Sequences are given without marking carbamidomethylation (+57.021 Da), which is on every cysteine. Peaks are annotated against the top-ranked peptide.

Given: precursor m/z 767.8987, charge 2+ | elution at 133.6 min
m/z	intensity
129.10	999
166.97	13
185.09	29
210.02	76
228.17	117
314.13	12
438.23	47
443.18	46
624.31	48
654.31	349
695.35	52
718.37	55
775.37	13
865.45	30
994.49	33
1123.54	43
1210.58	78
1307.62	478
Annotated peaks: 438.23 y4, 624.31 y5, 695.35 y6, 865.45 y8, 994.49 y9, 1123.54 y10, 1210.58 y11, 1307.62 y12, 654.31 y12++, 718.37 y13++, 228.17 b2, 129.10 y1-H2O, 185.09 internal PS, 314.13 internal PSE, 443.18 internal PSEE
ID: VKPSEEVAAWGSFK [confident]
Mods: none
Molecular formula: C71H107N17O21
Error: +0.1 ppm
Share of listed intensity explained: 96%
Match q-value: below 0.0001
Order not shown by the fragments: V7-A8, G11-K14

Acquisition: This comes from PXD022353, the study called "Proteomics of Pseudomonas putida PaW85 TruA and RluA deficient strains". Biological source: Pseudomonas putida KT2440. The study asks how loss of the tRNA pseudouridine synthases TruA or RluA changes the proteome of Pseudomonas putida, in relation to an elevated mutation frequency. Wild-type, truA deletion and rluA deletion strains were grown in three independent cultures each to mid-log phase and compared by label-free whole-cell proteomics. Conditions of this sample: strain: PaW85 (KT2440 isogenic); material: whole cells; genotype: truA deletion; medium: M9 glucose + casamino acids; time: mid-log phase. Protein digestion was performed with trypsin. Note that the instrument was LTQ Orbitrap XL.